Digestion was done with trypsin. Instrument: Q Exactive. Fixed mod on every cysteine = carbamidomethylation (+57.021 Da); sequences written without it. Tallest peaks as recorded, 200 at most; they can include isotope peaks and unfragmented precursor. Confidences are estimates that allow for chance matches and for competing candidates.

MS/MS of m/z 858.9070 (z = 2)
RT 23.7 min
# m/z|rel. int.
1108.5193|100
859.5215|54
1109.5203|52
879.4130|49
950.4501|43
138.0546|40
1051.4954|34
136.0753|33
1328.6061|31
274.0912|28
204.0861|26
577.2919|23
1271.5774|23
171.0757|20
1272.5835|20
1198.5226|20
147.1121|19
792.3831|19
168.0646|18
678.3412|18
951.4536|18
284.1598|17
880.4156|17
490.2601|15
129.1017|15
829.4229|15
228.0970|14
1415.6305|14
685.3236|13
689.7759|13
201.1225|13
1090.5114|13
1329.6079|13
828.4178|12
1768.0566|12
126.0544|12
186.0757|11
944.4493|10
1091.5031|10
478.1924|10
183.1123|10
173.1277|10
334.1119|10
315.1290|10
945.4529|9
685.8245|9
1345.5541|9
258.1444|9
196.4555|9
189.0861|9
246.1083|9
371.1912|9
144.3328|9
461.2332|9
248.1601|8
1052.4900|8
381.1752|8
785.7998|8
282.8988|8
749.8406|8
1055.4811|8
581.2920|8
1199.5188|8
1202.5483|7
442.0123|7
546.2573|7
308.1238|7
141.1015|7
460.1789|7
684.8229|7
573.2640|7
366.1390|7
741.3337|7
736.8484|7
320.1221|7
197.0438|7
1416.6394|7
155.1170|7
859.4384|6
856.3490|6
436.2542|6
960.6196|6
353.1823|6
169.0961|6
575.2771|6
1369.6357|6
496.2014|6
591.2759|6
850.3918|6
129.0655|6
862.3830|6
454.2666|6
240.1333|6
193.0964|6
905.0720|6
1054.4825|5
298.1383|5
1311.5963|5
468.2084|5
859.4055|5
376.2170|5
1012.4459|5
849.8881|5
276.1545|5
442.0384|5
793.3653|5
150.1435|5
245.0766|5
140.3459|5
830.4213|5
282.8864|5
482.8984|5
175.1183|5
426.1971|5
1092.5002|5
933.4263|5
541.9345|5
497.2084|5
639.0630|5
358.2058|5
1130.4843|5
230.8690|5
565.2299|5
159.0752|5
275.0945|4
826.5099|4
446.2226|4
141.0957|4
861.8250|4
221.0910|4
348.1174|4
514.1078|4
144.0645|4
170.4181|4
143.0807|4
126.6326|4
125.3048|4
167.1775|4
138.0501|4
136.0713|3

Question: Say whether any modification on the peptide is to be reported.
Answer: No modification to report.

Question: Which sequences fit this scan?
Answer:
1) LSTSGYGTASNTSNQTK [0.99]

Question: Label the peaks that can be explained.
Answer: [(1108.5193, "y11"), (1109.5203, "y11 isotope"), (879.4130, "y8"), (950.4501, "y9"), (1051.4954, "y10"), (136.0753, "Imm-Y"), (1328.6061, "y13"), (577.2919, "y5"), (1271.5774, "y12"), (171.0757, "int(ST-18)"), (1272.5835, "y12 isotope"), (147.1121, "y1"), (792.3831, "y7"), (678.3412, "y6"), (951.4536, "y9 isotope"), (284.1598, "b3-18"), (880.4156, "y8 isotope"), (490.2601, "y4"), (129.1017, "y1-18"), (228.0970, "int(TSG-18)"), (1415.6305, "y14"), (201.1225, "b2"), (1090.5114, "y11-18"), (1329.6079, "y13 isotope"), (183.1123, "b2-18"), (173.1277, "a2"), (189.0861, "int(ST)"), (246.1083, "int(TSG)"), (371.1912, "b4-18"), (248.1601, "y2"), (1052.4900, "y10 isotope"), (749.8406, "y15-18^2"), (308.1238, "int(SGY)"), (1416.6394, "y14 isotope"), (591.2759, "b6-18"), (850.3918, "p-18^2 isotope"), (862.3830, "y8-17"), (193.0964, "int(GY-28)"), (376.2170, "y3"), (849.8881, "p-18^2"), (933.4263, "y9-17"), (358.2058, "y3-18"), (159.0752, "int(GT)"), (446.2226, "b5"), (221.0910, "int(GY)")]